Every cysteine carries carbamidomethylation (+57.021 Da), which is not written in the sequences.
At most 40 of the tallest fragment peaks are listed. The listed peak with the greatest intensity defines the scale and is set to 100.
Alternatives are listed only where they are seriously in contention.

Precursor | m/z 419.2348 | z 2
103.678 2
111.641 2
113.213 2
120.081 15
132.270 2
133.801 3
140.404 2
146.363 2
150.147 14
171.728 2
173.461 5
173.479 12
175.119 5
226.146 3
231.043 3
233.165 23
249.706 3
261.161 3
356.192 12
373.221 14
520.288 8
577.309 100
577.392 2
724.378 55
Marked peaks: 175.119 y1, 373.221 y3, 520.288 y4, 577.309 y5, 724.378 y6, 261.161 b2, 356.192 y3-NH3, 233.165 a2, 120.081 Imm-F
First choice: IFGFPTR
Est. probability: 99%
Competing matches: none
Monoisotopic mass: 836.4545 Da; Precursor mass error: +0.7 ppm; Share of listed intensity explained: 80%; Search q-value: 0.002; From protein: Ubiquitinated histone-like protein Uhp1 (obr1, B6K0X9); Species: Schizosaccharomyces japonicus; Cleavage: one end was not made by the enzyme; Residues the ladder does not order: P5-T6

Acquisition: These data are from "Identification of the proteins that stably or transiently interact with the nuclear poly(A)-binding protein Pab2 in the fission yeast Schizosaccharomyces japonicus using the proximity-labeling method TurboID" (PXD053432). Species: Schizosaccharomyces japonicus. Sample conditions: material: vegetative cells; genotype: Pab2-TurboID fusion; treatment: bait: Pab2-TurboID proximity labeling; extract: streptavidin enrichment of biotinylated proteins. Protein digestion was performed with trypsin. Spectra were acquired by HCD fragmentation; the instrument was Orbitrap Fusion.